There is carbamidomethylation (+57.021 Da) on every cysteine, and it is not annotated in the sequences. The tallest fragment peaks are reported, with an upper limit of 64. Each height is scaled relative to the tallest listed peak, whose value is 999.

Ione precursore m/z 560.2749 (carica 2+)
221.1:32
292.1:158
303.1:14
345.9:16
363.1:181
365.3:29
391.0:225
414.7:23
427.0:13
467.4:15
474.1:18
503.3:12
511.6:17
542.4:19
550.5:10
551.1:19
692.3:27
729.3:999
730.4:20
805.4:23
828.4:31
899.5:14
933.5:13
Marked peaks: y3 = 303.1; y7 = 729.3; y7++ = 365.3; y8 = 828.4; y8++ = 414.7; b2 = 221.1; b3 = 292.1; b4 = 391.0; a4 = 363.1; y7 isotope = 730.4
Likeliest peptide: YGAVPEAEAGR
Est. probability: 99%
Mods: none; Mass error: -0.3 ppm; Bonds covered: 4 of 10; Observed mass: 1118.535 Da

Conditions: Sample source (organism): Oryza sativa. Conditions of this sample: material: undifferentiated cultured cells; extract: tryptic digest; fraction: SCX fraction 2. Peptides were generated by digestion with trypsin. The measurements were made on LTQ Orbitrap. Fragment masses are of low resolution, good to about 0.5 m/z.